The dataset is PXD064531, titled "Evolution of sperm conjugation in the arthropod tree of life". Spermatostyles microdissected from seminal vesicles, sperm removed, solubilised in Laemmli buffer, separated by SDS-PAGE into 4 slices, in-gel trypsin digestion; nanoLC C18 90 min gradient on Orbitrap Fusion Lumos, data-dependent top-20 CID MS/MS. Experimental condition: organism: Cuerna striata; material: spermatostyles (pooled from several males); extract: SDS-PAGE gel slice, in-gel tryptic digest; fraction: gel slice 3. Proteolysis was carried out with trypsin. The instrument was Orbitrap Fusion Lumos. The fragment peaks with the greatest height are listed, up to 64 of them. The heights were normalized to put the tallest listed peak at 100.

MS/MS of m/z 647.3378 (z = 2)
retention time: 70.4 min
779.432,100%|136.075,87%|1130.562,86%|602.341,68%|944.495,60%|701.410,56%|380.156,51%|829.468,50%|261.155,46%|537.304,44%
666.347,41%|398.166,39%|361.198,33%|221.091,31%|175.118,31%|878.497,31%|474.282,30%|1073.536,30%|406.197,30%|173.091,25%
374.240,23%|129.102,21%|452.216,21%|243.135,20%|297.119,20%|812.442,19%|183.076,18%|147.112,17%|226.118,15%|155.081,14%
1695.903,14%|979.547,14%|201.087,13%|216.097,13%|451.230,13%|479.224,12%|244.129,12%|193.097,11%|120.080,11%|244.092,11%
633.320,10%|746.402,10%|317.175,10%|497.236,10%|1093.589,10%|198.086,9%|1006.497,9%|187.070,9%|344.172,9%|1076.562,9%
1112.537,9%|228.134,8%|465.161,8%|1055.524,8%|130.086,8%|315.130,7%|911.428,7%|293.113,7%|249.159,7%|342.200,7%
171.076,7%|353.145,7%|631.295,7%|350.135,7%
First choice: EANTVIEYLNK
P(correct): 99%
Calculated monoisotopic mass: 1292.6612 Da
Error: -0.1 ppm
Share of listed intensity explained: 43%
Bond coverage: 9 of 10
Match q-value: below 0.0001
What each peak is: 779.432 -> y6 | 136.075 -> Y immonium | 261.155 -> y2 | 537.304 -> y4 | 666.347 -> y5 | 398.166 -> b4-H2O | 878.497 -> y7 | 406.197 -> int(IEY) | 173.091 -> a2 | 374.240 -> y3 | 129.102 -> y1-H2O | 297.119 -> b3-H2O | 183.076 -> b2-H2O | 147.112 -> y1 | 979.547 -> y8 | 201.087 -> b2 | 244.129 -> y2-NH3 | 497.236 -> b5-H2O | 1093.589 -> y9 | 1076.562 -> y9-NH3 | 130.086 -> y1-NH3 | 315.130 -> b3 | 342.200 -> int(VIE)